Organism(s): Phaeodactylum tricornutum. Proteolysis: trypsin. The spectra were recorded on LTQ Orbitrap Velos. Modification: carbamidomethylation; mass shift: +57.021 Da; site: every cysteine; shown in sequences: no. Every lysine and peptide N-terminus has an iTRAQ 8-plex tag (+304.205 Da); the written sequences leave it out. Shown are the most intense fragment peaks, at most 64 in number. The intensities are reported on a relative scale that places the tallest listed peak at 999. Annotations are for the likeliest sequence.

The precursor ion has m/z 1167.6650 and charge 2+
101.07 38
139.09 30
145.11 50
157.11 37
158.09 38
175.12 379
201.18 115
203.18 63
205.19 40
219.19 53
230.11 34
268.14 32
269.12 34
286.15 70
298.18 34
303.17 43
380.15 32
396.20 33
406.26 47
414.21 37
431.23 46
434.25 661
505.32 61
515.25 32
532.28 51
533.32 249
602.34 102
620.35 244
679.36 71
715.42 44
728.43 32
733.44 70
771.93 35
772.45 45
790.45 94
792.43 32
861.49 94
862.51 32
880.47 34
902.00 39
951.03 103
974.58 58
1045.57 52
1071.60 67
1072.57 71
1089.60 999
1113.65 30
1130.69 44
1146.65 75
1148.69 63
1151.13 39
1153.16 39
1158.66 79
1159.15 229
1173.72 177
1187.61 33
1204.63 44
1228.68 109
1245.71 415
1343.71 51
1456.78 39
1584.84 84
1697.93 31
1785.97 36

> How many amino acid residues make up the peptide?
Peptide length = 18 residues.

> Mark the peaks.
175.12  y1 +R
303.17  y2 +Q
431.23  y3 +Q
532.28  y4 +T
679.36  y5 +F
792.43  y6 +L
1089.60  y9 +PIS
1204.63  y10 +D
951.03  y17++
434.25  b1 +E
533.32  b2 +V
620.35  b3 +S
733.44  b4 +I
790.45  b5 +G
861.49  b6 +A
974.58  b7 +I
1130.69  b8 +R
1245.71  b9 +D
728.43  b11++ +PI
771.93  b12++ +S
157.11  y1-H2O
158.09  y1-NH3
286.15  y2-NH3
414.21  y3-NH3
515.25  y4-NH3
1071.60  y9-H2O
1072.57  y9-NH3
1187.61  y10-NH3
1343.71  y11-NH3
1456.78  y12-NH3
1584.84  y14-NH3
1697.93  y15-NH3
602.34  b3-H2O
715.42  b4-H2O
772.45  b5-H2O
1113.65  b8-NH3
1228.68  b9-NH3
1785.97  b14-NH3
406.26  a1
505.32  a2
1158.66  precursor-H2O++
1159.15  precursor-NH3++
230.11  int TQ
101.07  immonium Q

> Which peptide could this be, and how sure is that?
- EVSIGAIRDPISLFTQQR, probability 0.99